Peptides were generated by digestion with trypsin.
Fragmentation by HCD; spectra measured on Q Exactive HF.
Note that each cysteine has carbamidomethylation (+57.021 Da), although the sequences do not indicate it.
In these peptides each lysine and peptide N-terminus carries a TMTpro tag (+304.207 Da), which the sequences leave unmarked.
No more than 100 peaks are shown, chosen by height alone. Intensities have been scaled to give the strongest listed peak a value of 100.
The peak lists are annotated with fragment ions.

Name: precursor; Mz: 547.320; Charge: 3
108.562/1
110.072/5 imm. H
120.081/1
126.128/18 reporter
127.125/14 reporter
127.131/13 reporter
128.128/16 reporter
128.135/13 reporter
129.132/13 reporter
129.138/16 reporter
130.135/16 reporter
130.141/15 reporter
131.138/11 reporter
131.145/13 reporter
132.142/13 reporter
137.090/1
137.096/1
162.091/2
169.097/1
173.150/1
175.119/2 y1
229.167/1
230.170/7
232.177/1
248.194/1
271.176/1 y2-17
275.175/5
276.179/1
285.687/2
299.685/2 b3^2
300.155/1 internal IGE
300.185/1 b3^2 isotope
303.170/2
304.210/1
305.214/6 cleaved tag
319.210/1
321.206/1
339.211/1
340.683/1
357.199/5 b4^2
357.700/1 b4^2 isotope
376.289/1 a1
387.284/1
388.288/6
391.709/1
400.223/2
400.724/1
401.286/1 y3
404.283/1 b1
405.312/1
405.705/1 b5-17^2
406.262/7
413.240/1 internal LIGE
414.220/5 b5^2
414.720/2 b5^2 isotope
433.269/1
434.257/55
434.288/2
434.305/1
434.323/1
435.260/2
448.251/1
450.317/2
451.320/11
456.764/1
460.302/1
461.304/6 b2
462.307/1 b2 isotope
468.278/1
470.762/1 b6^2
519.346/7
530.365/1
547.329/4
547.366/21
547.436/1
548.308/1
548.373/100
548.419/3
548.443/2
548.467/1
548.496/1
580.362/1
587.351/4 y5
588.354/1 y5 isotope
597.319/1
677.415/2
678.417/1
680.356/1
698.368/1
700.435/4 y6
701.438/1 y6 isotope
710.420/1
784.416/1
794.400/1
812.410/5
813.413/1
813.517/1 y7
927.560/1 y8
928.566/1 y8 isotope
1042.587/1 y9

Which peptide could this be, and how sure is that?
VGHDNLIGEIIR, 99%

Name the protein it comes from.
V-type proton ATPase catalytic subunit A (VHA-A, O23654), residues 48 to 59.

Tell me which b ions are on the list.
b1, b2, b3, b4, b5 and b6.

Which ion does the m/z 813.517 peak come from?
What appears at m/z 813.517 is y7, namely the last 7 residues (LIGEIIR), charge 1+.

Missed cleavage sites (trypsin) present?
No missed cleavages.